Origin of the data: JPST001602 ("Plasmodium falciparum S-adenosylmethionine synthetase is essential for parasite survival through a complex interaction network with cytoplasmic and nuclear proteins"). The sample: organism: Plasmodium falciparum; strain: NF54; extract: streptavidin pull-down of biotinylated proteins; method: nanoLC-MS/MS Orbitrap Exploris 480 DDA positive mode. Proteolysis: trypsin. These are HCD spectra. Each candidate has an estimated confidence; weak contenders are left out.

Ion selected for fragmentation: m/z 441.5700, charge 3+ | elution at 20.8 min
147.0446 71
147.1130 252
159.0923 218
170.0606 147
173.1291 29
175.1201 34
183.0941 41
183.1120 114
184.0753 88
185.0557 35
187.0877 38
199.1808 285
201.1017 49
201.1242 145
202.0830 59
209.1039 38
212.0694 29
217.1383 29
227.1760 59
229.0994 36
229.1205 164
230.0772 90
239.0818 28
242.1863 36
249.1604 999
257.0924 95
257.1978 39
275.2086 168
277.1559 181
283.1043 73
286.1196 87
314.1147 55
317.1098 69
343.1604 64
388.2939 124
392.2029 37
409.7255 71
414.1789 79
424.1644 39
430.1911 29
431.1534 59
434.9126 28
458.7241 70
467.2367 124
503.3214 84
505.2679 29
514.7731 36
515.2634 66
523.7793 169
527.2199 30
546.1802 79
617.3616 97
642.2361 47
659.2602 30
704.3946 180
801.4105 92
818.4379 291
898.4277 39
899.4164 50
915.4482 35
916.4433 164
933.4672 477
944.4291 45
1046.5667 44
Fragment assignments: 147.1130 y1 +K, 275.2086 y2 +K, 388.2939 y3 +I, 503.3214 y4 +D, 617.3616 y5 +N, 704.3946 y6 +S, 818.4379 y7 +N, 409.7255 y7(2+), 933.4672 y8 +D, 467.2367 y8(2+), 523.7793 y9(2+) +L, 277.1559 b2 +YL, 505.2679 b4 +LD, 257.1978 y2-H2O, 801.4105 y7-NH3, 915.4482 y8-H2O, 916.4433 y8-NH3, 458.7241 y8-NH3(2+), 514.7731 y9-H2O(2+), 515.2634 y9-NH3(2+), 249.1604 a2, 199.1808 int LL-CO, 201.1242 int LD-CO, 202.0830 int NS, 227.1760 int LL, 229.1205 int LD, 230.0772 int DN, 242.1863 int IK, 317.1098 int DNS, 343.1604 int LDN, 431.1534 int DNSN
Proposed sequence: YLLDNSNDIKK (confidence 99%)
Modified residues: none
Chemical formula: C58H95N15O20
Theoretical neutral mass: 1321.6878 Da
Mass error: +0.3 ppm
Share of listed intensity explained: 71%
Bonds covered: 9 of 10
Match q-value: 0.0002
Stretches of unproven order: Y1-L2